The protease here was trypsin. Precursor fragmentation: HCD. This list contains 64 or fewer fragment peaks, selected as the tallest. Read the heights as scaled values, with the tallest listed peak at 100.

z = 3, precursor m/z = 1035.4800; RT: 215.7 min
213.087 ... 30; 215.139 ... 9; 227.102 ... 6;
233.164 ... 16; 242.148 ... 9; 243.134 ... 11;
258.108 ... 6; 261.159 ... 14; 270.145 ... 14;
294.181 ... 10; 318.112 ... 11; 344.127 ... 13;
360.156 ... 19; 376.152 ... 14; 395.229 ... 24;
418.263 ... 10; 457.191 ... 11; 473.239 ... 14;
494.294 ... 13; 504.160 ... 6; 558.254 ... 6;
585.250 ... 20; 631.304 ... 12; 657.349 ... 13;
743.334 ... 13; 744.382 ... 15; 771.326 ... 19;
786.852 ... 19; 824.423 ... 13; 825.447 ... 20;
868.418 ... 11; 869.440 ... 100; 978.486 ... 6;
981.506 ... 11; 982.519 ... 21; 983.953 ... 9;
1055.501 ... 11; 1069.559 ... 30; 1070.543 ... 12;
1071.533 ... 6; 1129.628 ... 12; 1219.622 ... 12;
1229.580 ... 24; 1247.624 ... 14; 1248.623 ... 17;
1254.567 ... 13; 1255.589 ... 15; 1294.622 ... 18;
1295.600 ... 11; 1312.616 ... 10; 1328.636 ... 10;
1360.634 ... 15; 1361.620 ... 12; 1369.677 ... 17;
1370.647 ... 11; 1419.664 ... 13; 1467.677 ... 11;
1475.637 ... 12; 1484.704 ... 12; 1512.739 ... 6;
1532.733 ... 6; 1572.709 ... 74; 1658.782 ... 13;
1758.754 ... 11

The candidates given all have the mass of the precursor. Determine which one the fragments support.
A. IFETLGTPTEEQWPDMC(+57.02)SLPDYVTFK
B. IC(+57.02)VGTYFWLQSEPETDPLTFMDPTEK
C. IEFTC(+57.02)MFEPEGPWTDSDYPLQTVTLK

A, i.e. IFETLGTPTEEQWPDMC(+57.02)SLPDYVTFK. Matched b and y fragment ions: 15 for A, 1 for B and 1 for C.

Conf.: secure
Fragment matches: [(213.087, "internal PD"), (215.139, "internal TL"), (233.164, "a2"), (258.108, "internal EQ"), (261.159, "b2"), (294.181, "y2"), (344.127, "internal PDM"), (376.152, "internal PDY"), (395.229, "y3"), (457.191, "internal PTEE"), (473.239, "b4-18"), (494.294, "y4"), (504.160, "internal PDMC(+57.02)"), (585.250, "internal PTEEQ"), (657.349, "y5"), (744.382, "b7-18"), (771.326, "internal PTEEQW"), (786.852, "y13(2+)"), (869.440, "y7"), (982.519, "y8"), (1069.559, "y9"), (1071.533, "b10-18"), (1229.580, "y10"), (1328.636, "b12-18"), (1360.634, "y11"), (1475.637, "y12"), (1532.733, "b13"), (1572.709, "y13"), (1758.754, "y14")]